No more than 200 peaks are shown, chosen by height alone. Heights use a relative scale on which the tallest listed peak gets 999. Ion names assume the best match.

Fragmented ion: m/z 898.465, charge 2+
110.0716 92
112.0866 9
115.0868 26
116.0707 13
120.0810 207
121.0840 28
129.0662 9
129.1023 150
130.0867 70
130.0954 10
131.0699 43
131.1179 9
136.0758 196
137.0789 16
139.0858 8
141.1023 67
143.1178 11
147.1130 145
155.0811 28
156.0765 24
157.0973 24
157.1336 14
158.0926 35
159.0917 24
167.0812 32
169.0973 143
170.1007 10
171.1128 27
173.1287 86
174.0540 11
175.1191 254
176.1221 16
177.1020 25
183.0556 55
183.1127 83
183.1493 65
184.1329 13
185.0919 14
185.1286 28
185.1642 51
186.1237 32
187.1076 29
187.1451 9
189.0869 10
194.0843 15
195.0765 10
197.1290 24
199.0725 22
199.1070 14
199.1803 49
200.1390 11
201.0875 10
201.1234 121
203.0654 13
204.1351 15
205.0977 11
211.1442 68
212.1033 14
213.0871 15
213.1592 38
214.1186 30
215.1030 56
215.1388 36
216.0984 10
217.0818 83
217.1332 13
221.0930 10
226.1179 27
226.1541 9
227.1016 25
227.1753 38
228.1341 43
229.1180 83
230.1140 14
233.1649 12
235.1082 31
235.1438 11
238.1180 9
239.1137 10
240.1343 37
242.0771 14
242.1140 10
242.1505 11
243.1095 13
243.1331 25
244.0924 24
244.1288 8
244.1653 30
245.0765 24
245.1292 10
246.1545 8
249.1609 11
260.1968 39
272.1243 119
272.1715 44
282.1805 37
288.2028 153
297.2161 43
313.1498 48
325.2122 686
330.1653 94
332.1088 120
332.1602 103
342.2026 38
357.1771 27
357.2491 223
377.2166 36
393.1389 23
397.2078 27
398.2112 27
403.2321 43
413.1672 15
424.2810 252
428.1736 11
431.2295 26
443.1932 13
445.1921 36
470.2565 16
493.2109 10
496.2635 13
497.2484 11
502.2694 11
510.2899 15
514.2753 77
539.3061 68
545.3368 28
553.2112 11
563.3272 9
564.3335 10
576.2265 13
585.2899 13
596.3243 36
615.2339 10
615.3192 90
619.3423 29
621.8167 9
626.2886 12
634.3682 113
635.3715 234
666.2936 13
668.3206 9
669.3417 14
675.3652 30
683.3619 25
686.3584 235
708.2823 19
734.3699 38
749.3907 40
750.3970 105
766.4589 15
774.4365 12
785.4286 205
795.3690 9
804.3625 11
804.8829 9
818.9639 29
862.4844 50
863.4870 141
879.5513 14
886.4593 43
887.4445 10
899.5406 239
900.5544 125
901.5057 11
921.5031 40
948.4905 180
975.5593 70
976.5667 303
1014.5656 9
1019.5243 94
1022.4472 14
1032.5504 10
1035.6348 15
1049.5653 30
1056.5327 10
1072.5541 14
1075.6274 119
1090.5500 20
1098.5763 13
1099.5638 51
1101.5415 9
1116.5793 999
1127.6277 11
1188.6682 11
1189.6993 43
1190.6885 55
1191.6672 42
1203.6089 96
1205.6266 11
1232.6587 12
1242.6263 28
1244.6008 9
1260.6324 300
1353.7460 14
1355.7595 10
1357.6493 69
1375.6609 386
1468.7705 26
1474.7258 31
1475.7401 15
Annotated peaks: 112.0866 is imm R-NH3, 120.0810 is imm F, 121.0840 is imm F+i, 136.0758 is imm Y, 137.0789 is imm Y+i, 158.0926 is y1-NH3, 173.1287 is a2, 175.1191 is y1, 176.1221 is y1+i, 183.1127 is b2-H2O, 201.1234 is b2, 288.2028 is y2, 330.1653 is b3, 445.1921 is b4, 563.3272 is y5, 634.3682 is y6, 749.3907 is y7, 862.4844 is y8, 975.5593 is y9, 1188.6682 is y11
Proposed peptide: ISEDYNVLLDAGFALR 0.99
Elemental formula: C81H126N20O26
Matched intensity: 14%
Backbone bonds with an ion: 11 of 15
Measured neutral mass: 1794.915 Da
Residues the ladder does not order: I1-S2, N6-V7, G12-A14

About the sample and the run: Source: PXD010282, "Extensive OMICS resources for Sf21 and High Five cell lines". The study covers Spodoptera frugiperda and Trichoplusia ni. Sample conditions: strain: Sf21; material: cells; extract: tryptic peptides, high pH reversed-phase prefractionated; method: MaxQuant Andromeda peak list, HCD FTMS. Protease: trypsin. These are deconvoluted peaks, so an ion of higher charge, the precursor included, can appear at its 1+ m/z.